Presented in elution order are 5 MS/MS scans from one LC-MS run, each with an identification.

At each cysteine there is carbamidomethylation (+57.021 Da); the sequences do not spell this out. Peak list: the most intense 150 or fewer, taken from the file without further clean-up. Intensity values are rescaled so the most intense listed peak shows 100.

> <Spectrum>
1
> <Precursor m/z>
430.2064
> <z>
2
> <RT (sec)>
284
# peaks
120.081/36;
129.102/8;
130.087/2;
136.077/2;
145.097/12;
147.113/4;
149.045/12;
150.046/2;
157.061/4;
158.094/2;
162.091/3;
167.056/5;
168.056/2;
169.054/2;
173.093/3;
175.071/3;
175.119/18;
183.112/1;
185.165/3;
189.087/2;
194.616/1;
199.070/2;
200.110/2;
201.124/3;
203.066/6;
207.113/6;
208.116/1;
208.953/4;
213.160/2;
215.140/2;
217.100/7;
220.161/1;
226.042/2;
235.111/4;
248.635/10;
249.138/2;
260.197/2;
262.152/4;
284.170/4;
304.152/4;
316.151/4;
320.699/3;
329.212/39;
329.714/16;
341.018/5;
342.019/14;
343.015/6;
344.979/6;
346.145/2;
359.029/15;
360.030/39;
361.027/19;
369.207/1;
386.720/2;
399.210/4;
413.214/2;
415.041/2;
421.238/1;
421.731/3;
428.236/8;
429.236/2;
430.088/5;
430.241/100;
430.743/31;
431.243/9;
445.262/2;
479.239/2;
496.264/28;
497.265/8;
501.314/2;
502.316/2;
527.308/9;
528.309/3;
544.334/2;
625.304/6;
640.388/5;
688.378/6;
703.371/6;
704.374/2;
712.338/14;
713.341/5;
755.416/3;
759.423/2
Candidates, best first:
1. FSEPHSR (firm, 99%)
Assigned peaks:
- imm. F, 120.081
- y(4), 496.264
- y(1), 175.119
- y(6), 712.338
- y(4)++, 248.635
- y(4) M+1, 497.265
- b(2)-H2O, 217.100
- y(5), 625.304
- a(2), 207.113
- y(6) M+1, 713.341
- b(2), 235.111
- y(2), 262.152
- y(5)-H2O++, 304.152
- y(3), 399.210
- y(1)-NH3, 158.094
- y(4)-NH3, 479.239
- y(4)++ M+1, 249.138
- a(2) M+1, 208.116

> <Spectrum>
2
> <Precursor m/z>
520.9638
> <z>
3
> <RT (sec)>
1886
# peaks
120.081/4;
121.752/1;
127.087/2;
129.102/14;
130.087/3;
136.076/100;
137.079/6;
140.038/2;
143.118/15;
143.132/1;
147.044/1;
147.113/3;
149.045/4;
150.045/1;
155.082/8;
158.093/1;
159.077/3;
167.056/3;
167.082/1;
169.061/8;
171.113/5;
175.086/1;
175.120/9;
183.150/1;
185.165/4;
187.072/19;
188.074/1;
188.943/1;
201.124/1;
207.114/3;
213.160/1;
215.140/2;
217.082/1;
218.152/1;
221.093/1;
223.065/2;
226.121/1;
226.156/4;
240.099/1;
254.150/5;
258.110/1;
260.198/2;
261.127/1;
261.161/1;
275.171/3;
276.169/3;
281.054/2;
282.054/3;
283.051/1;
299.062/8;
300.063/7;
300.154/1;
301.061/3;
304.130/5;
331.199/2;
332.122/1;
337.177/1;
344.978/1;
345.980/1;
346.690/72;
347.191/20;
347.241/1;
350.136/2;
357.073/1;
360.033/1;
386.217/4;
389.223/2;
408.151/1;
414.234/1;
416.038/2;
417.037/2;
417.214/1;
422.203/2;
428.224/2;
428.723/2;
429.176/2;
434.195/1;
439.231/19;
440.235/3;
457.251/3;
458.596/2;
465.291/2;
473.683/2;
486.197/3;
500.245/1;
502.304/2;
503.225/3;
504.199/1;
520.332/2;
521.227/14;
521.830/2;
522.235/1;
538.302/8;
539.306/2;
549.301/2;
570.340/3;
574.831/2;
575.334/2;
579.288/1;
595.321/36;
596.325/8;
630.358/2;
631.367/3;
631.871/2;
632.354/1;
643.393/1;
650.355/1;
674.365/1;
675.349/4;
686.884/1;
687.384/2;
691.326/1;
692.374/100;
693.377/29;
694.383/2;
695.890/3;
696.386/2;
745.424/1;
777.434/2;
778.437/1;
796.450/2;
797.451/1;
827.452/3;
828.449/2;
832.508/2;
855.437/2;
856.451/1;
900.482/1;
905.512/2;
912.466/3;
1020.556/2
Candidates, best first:
1. AVELKDKFQNIGAK (good, 90%)
Assigned peaks:
- a(2), 143.118
- y(1)-H2O, 129.102
- b(2), 171.113
- imm. F, 120.081
- y(12)++, 695.890
- y(1), 147.113
- y(1)-NH3, 130.087
- y(11)++, 631.367
- y(3), 275.171
- y(11)++ M+1, 631.871
- y(7)++, 389.223
- y(12)-NH3++, 687.384
- y(12)++ M+1, 696.386
- y(9), 1020.556
- y(7), 777.434
- y(10)++, 574.831
- y(10)++ M+1, 575.334
- y(6), 630.358
- y(8), 905.512
- y(5), 502.304
- y(12)-H2O++, 686.884
- y(2)-NH3, 201.124
- y(13)++, 745.424
- b(3), 300.154
- y(7) M+1, 778.437
- y(2), 218.152

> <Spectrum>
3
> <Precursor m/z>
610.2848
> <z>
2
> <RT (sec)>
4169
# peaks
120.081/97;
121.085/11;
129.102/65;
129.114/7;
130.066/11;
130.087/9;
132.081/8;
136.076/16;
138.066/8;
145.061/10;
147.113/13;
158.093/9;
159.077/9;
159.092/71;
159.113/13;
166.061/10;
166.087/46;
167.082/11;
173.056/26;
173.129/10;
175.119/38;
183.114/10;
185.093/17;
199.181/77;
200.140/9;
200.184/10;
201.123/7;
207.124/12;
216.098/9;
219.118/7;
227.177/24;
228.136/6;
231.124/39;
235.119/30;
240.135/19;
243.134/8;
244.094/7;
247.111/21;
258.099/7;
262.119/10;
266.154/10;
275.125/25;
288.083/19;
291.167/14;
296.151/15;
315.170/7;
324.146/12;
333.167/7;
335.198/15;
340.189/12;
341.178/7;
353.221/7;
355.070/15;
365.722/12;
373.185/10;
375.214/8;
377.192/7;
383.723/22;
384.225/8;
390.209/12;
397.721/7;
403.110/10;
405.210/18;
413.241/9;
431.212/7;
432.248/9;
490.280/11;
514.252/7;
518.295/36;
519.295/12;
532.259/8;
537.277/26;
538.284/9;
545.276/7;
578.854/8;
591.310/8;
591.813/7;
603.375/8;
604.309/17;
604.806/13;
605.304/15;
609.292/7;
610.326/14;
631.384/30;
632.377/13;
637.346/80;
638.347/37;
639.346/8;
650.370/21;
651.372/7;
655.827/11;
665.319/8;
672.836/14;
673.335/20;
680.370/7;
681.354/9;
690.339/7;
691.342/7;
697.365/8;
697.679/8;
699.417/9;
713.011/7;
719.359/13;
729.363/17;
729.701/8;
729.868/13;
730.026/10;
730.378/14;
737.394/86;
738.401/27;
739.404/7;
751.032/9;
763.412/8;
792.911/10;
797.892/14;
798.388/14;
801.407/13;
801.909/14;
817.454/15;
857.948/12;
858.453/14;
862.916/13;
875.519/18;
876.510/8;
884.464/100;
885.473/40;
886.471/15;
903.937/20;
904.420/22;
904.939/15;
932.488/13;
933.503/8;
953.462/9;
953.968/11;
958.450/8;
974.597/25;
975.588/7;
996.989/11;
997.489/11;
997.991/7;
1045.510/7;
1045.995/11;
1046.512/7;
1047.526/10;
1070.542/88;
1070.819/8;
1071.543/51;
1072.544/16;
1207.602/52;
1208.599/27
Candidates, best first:
1. DGDDWILNGSK (good, 90%)
Assigned peaks:
- imm. W, 159.092
- y(1)-H2O, 129.102
- y(5), 518.295
- y(6), 631.384
- b(2), 173.056
- b(3), 288.083
- y(4), 405.210
- y(7), 817.454
- y(3), 291.167
- y(8), 932.488
- y(1), 147.113
- y(5) M+1, 519.295
- a(2), 145.061
- b(4), 403.110
- y(1)-NH3, 130.087
Likely co-fragmented peptide: LLEKHHWFSLFNTR/3 at m/z 609.99, with y(1) 175.119, b(2) 227.177, y(3) 390.209, y(4) 537.277, y(6) 737.394, y(7) 884.464, y(8) 1070.542, y(9) 1207.602

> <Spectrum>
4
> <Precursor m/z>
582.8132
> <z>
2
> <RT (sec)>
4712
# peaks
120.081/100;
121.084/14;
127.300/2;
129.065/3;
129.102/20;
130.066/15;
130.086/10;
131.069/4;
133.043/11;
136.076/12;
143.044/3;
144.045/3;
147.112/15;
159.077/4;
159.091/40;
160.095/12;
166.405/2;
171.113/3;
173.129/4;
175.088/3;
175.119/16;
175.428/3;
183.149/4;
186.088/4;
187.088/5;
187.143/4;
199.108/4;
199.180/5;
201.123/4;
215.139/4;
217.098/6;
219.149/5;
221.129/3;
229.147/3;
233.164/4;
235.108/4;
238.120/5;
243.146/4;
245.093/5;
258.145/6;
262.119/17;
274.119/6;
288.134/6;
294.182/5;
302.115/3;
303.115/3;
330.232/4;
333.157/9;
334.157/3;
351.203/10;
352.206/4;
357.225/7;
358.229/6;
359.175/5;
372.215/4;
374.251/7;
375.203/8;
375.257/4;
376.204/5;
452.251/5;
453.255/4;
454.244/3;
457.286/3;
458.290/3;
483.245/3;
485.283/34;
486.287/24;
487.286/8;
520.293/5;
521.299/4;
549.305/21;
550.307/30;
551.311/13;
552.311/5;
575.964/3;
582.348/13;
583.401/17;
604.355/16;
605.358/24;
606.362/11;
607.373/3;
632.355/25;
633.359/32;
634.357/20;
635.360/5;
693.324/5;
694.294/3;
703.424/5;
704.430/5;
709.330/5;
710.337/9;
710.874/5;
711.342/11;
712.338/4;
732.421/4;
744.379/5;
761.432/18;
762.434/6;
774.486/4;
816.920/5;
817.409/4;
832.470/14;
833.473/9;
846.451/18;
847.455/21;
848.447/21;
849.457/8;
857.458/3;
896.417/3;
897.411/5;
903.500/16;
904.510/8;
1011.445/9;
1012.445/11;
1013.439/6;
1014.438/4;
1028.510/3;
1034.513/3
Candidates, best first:
1. FNAAQLITMR (good, 95%)
Assigned peaks:
- imm. F, 120.081
- y(6), 761.432
- b(2), 262.119
- y(1), 175.119
- y(8), 903.500
- imm. F M+1, 121.084
- y(7), 832.470
- y(7) M+1, 833.473
- b(3), 333.157
- y(8) M+1, 904.510
- y(6) M+1, 762.434
- y(8)++, 452.251
- b(2)-NH3, 245.093
- y(4), 520.293
- y(6)-H2O++, 372.215
- b(3) M+1, 334.157

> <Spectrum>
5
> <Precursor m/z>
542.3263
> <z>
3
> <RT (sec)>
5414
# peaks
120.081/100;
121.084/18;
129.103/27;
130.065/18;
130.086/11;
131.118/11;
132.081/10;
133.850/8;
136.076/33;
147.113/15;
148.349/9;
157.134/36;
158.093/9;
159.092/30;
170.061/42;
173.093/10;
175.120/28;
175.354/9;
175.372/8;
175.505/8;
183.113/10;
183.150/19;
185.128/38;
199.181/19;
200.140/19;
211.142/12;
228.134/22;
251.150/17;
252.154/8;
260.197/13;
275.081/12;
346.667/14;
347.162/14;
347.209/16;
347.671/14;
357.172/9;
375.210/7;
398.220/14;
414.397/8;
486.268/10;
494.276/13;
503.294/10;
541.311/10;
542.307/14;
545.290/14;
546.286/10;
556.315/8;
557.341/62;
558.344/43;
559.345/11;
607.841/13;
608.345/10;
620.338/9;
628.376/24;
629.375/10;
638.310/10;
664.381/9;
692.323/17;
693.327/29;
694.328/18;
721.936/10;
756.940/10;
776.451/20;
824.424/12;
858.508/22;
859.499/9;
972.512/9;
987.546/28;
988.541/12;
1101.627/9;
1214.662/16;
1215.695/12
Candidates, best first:
1. IALLNIELELKAER (firm, 99%)
Assigned peaks:
- b(2), 185.128
- a(2), 157.134
- y(8), 987.546
- y(1), 175.120
- y(7), 858.508
- y(10), 1214.662
- y(8)++, 494.276
- y(10)++, 607.841
- y(8) M+1, 988.541
- y(10)++ M+1, 608.345
- y(4)-NH3, 486.268
- y(4), 503.294
- y(11)++, 664.381
- y(1)-NH3, 158.093
Likely co-fragmented peptide: LHFFM[Oxidation]PGFAPLTAR/3 at m/z 540.95, with b(2) 251.150, b(3) 398.220, b(4) 545.290, y(5) 557.341, y(6) 628.376, b(5) 692.323

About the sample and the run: Proteins were subjected to digestion with trypsin. What were the spectra measured on? Q Exactive HF.